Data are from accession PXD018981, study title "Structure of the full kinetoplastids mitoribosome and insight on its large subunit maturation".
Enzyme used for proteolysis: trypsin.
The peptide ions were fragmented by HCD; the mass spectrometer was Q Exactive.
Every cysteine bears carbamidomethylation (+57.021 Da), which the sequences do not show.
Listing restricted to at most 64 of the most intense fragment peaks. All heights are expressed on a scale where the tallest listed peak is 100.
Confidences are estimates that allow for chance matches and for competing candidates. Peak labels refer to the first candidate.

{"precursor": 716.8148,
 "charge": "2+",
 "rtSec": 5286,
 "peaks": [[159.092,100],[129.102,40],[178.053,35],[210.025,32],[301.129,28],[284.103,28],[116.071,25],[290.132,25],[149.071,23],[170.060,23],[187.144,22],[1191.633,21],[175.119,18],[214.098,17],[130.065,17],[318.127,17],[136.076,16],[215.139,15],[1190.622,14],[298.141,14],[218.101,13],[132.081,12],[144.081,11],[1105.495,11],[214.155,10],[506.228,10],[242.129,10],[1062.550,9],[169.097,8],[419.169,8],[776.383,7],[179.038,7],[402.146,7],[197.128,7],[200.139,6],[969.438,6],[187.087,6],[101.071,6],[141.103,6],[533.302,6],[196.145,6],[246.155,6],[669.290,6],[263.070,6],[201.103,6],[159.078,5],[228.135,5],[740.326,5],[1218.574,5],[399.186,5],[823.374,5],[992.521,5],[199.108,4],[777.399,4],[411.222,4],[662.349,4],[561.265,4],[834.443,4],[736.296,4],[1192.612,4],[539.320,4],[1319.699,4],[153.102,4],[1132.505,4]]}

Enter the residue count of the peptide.
It has 11 residues.

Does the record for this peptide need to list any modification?
Yes, this peptide has oxidation on M10.

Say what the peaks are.
* 116.071 = y1
* 506.228 = y4
* 669.290 = y5
* 740.326 = y6
* 969.438 = y8
* 1132.505 = y9
* 301.129 = b2
* 199.108 = y2-CH4SO
* 284.103 = b2-NH3
* 101.071 = imm Q
* 136.076 = imm Y
* 159.092 = imm W

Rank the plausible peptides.
* WNYTQAYKDM[+15.9949]P: near certain